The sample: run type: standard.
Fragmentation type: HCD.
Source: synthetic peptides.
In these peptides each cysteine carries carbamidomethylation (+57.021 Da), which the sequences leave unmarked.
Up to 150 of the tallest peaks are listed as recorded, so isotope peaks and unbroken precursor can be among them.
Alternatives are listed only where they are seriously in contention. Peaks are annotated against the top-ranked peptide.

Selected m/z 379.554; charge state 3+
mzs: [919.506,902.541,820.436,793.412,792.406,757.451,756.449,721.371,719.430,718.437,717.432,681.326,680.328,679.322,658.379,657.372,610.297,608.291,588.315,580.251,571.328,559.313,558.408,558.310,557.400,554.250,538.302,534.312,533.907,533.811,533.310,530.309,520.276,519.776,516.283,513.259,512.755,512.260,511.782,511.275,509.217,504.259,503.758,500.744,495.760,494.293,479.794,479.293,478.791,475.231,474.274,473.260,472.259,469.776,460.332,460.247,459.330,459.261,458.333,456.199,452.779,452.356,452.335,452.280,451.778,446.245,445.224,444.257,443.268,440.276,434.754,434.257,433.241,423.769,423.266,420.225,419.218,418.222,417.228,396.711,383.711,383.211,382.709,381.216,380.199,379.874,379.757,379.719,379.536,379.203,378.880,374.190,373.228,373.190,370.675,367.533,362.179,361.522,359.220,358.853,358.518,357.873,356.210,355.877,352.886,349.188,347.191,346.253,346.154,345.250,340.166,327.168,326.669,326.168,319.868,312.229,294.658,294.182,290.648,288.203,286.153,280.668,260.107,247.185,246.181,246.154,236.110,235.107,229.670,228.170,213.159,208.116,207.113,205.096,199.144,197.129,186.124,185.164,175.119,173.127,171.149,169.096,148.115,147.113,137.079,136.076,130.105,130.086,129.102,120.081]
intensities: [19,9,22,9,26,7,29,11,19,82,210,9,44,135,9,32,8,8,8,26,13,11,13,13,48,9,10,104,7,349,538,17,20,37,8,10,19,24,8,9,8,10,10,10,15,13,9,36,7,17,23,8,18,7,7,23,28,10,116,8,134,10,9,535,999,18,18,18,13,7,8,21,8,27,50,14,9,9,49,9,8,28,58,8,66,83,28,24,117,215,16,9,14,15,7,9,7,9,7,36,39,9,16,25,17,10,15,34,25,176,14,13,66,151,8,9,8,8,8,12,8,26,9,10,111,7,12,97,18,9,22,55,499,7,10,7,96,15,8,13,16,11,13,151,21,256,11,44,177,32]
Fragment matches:
ion	m/z
y1-H2O	129.102
y1-NH3	130.086
y1-H2O isotope	130.105
imm Y	136.076
imm Y isotope	137.079
y1	147.113
y1 isotope	148.115
internal-VV-CO	171.149
y3++	173.127
internal-VI-CO	185.164
internal-GK	186.124
internal-VV	199.144
a2	207.113
a2 isotope	208.116
internal-VI	213.159
y2-H2O	228.170
y4++	229.670
b2	235.107
b2 isotope	236.110
y2	246.181
y2 isotope	247.185
internal-CV	260.107
internal-VIV	312.229
b6++	340.166
y3	345.250
internal-GKC	346.154
y3 isotope	346.253
internal-YGK	349.188
y9+++	355.877
y9+++ isotope	356.210
y6++	359.220
internal-CVI	373.190
b7++	396.711
b4	420.225
y7++	423.266
y7++ isotope	423.769
y8-NH3++	443.268
internal-GKCV	445.224
b8++	446.245
y8++	451.778
y8++ isotope	452.280
y8++ 2nd isotope	452.779
y4	458.333
internal-CVIV	472.259
internal-CVIV isotope	473.260
internal-YGKC	509.217
y9++	533.310
y9++ isotope	533.811
y9++ 2nd isotope	534.312
y5	557.400
y5 isotope	558.408
b5	580.251
b6	679.322
b6 isotope	680.328
b6 2nd isotope	681.326
y6	717.432
y6 isotope	718.437
b7	792.406
b7 isotope	793.412
y8	902.541
Call: AYGKCVIVVK
Certainty: near certain
Molecular formula: C52H89N13O13S
Calculated monoisotopic mass: 1135.6424 Da
Matched intensity: 74%
Bond coverage: 9 of 9
Residues whose order the peaks leave open: none